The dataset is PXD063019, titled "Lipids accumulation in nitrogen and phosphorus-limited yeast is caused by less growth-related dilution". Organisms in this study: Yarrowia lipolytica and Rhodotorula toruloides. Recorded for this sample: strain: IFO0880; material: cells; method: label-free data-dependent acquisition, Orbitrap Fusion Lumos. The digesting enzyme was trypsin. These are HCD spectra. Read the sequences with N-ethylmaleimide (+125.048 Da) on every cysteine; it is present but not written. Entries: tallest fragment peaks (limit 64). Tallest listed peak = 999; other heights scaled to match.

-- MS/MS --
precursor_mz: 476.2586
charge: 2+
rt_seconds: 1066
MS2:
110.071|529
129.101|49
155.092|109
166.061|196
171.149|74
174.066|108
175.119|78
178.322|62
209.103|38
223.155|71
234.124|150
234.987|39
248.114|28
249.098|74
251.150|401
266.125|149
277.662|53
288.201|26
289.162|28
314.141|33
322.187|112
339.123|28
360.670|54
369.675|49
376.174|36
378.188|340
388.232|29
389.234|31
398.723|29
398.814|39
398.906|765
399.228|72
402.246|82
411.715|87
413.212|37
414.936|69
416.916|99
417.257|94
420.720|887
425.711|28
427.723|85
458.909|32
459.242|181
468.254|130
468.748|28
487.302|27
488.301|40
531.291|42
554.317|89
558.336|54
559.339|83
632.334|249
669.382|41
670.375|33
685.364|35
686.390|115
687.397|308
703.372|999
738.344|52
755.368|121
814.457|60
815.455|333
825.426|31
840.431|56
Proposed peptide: HQQAVVNR (high)
PTMs: none | Monoisotopic mass: 950.5046 Da | Intensity explained: 14% | Bonds covered: 7 of 7 | Neutral mass: 950.503 Da | Specificity: one end was not made by the enzyme
Fragment assignments: [(110.071, "imm H"), (266.125, "b2"), (686.390, "y6"), (175.119, "y1"), (249.098, "b2-NH3"), (814.457, "y7"), (558.336, "y5"), (376.174, "b3-H2O"), (388.232, "y3"), (289.162, "y2"), (248.114, "b2-H2O"), (487.302, "y4")]